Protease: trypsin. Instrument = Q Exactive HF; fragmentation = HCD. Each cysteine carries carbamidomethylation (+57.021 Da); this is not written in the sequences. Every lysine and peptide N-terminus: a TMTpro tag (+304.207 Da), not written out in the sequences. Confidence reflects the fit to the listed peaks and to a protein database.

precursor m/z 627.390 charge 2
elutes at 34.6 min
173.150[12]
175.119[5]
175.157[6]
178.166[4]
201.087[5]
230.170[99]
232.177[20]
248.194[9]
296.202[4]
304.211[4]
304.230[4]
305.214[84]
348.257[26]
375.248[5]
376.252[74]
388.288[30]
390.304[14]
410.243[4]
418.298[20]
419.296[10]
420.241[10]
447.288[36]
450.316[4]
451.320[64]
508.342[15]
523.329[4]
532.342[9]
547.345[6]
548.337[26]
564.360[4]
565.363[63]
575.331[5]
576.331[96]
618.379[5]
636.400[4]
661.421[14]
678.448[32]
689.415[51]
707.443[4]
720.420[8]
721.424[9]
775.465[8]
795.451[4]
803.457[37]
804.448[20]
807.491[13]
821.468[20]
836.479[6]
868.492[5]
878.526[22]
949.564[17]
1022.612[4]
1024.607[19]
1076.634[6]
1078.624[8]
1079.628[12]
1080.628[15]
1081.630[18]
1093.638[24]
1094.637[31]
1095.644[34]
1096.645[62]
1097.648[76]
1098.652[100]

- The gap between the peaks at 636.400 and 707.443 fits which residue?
  The interval measures 71.043 and matches alanine (A), residue mass 71.037.

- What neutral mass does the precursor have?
  1252.765 Da, from (m/z − 1.00728) × 2.

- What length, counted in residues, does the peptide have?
  7 residues long.

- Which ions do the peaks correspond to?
  451.320,y1
508.342,y2
565.363,y3
636.400,y4
707.443,y5
836.479,y6
418.298,b1
547.345,b2
618.379,b3
689.415,b4
803.457,b6
548.337,y3-NH3
390.304,a1
661.421,a4
775.465,a6
305.214,whole tag

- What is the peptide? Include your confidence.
  IEAAGGK
Probability correct: 90%

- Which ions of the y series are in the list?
  y1, y2, y3, y4, y5 and y6.

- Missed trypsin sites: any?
  None.

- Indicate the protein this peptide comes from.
  Protein phosphatase 2C 56 (ABI1, P49597), residues 290 to 296 (other genes whose proteins hold it: 3).

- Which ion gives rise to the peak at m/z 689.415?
  m/z 689.415 represents b4, namely the first 4 residues (IEAA), charge 1+.